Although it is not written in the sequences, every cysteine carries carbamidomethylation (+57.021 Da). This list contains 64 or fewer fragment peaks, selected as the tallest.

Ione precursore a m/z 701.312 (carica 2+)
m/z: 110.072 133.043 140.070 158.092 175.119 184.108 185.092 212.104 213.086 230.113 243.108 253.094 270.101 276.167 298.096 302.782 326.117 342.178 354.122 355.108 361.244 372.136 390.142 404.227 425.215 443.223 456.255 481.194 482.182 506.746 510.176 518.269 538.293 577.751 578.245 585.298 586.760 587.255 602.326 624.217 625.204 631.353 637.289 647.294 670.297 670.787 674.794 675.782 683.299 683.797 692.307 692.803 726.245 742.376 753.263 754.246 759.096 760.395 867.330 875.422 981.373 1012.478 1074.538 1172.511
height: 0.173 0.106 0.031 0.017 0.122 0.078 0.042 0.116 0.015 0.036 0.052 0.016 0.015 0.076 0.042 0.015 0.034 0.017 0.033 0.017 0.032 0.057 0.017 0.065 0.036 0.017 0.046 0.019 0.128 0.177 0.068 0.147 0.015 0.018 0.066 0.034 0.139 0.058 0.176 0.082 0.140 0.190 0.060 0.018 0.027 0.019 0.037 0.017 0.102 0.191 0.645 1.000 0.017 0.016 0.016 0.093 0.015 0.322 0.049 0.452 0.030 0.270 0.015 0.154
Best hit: QTCHN[Deamidated]ELNQTR - 99%
Mods: deamidation on N5; Calculated mass: 1400.6103 Da; Intensity explained: 80%; Observed mass: 1400.609 Da; Stretches of unproven order: none
Annotated peaks:
110.072 → imm H
133.043 → imm C(cam)
158.092 → y1-NH3
175.119 → y1
212.104 → b2-H2O
213.086 → b2-NH3
230.113 → b2
243.108 → internal NQ
253.094 → internal HN[Deamidated]
270.101 → internal CH-CO
276.167 → y2
298.096 → internal CH
372.136 → b3-H2O
390.142 → b3
404.227 → y3
506.746 → y8++
510.176 → b4-NH3
518.269 → y4
577.751 → y9-H2O++
578.245 → y9-NH3++
586.760 → y9++
624.217 → b5-H2O
625.204 → b5-NH3
631.353 → y5
637.289 → y10++
692.307 → precursor-H2O++
692.803 → precursor-NH3++
753.263 → b6-H2O
754.246 → b6-NH3
760.395 → y6
867.330 → b7-NH3
875.422 → y7
981.373 → b8-NH3
1012.478 → y8
1172.511 → y9

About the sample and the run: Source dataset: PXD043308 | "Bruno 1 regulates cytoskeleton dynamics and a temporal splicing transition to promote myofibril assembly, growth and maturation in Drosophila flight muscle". Organism(s): Drosophila melanogaster. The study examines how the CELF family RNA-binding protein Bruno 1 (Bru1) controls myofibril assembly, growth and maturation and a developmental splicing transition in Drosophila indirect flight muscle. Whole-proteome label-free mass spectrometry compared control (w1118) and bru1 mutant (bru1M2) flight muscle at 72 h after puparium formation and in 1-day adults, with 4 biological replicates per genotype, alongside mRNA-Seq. The sample: material: flight muscle. Proteolysis: trypsin. How were the spectra acquired? On Q Exactive HF, using HCD.